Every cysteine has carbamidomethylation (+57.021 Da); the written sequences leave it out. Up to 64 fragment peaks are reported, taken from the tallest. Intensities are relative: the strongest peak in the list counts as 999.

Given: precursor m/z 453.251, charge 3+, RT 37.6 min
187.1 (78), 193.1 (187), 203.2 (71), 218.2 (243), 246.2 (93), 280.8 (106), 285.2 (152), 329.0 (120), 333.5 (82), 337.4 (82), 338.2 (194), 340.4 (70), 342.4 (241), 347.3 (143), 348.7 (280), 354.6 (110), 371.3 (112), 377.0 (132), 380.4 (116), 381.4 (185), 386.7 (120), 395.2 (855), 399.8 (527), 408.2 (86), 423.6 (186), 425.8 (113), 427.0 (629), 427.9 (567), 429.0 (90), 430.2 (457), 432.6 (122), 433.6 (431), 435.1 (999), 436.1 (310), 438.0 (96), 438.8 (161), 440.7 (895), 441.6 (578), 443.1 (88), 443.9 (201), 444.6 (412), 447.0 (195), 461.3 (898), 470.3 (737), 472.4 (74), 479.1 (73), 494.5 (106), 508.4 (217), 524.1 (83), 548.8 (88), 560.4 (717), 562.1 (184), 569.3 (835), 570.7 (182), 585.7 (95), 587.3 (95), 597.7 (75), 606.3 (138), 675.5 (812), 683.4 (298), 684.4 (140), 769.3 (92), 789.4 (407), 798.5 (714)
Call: KEIVVNDVNEAK (high)
Modified residues: none | Chemical formula: C58H100N16O21 | Calculated monoisotopic mass: 1356.7249 Da | Matched intensity: 48% | Cleavages seen: 8 of 11 | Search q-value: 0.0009 | Organism: Saccharomyces cerevisiae | Observed mass: 1356.731 Da | Order not shown by the fragments: K1-I3, A11-K12
Peak identities:
* 461.3 = y4
* 395.2 = y7(2+)
* 569.3 = b5
* 675.5 = y6
* 470.3 = b4
* 560.4 = y5
* 798.5 = b7
* 399.8 = b7(2+)
* 444.6 = y8(2+)
* 789.4 = y7
* 683.4 = b6
* 218.2 = y2
* 342.4 = b6(2+)
* 338.2 = y6(2+)
* 347.3 = y3
* 684.4 = b6 13C
* 606.3 = b11(2+) or y11-H2O(2+)
* 371.3 = b3
* 494.5 = y9(2+)
* 280.8 = y5(2+)

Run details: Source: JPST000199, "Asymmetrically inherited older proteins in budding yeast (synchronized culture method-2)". Sample from Saccharomyces cerevisiae. Virgin G1 cells cell-surface biotinylated, one synchronized cycle with stable-isotope amino acid labelling of new proteins; mothers and daughters separated; proteins fractionated (24 fractions) and analysed by LC-MS/MS on LTQ Orbitrap. Conditions of this sample: run type: fraction series; material: mother cells; time: one synchronized cell cycle from virgin G1 cells; fraction: 4. Proteins were proteolysed with trypsin. Note that the instrument was LTQ Orbitrap. The fragment scans are low resolution (about ±0.5 m/z).